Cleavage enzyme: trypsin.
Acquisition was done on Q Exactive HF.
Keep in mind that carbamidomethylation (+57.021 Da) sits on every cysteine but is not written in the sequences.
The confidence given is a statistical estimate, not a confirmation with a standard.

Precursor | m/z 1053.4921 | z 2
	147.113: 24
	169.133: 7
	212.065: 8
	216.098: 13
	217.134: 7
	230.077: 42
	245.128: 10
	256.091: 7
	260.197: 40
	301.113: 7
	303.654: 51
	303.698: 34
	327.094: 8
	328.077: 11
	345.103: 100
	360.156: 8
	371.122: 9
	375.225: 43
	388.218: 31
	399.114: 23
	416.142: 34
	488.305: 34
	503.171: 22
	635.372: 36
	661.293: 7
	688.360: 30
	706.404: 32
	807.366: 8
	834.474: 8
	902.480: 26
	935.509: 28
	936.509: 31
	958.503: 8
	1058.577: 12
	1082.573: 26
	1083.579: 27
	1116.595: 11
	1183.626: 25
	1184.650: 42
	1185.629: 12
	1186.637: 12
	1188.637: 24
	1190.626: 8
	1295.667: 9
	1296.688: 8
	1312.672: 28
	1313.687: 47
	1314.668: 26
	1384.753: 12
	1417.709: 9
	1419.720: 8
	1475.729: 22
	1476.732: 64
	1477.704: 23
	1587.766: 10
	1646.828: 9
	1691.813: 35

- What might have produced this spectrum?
  DNDASQYETFTQAFIDLK, probability 0.90

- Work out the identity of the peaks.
  y1 147.113; y2 260.197; y3 375.225; y4 488.305; y5 635.372; y6 706.404; y7 834.474; y8 935.509; y9 1082.573; y10 1183.626; y11 1312.672; y12 1475.729; b2 230.077; b3 345.103; b4 416.142; b5 503.171; y11-17 1295.667; b2-18 212.065; b3-18 327.094; b3-17 328.077; b4-17 399.114; internal-SQ 216.098; internal-NDA 301.113; y8 13C 936.509; y9 13C 1083.579

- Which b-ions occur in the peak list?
  b2, b3, b4 and b5.

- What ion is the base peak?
  The annotation at m/z 345.103 is b3, which stands for the first 3 residues (DND), charge 1+.

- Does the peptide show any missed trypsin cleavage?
  No missed sites.

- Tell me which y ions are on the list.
  y1, y2, y3, y4, y5, y6, y7, y8, y9, y10, y11 and y12.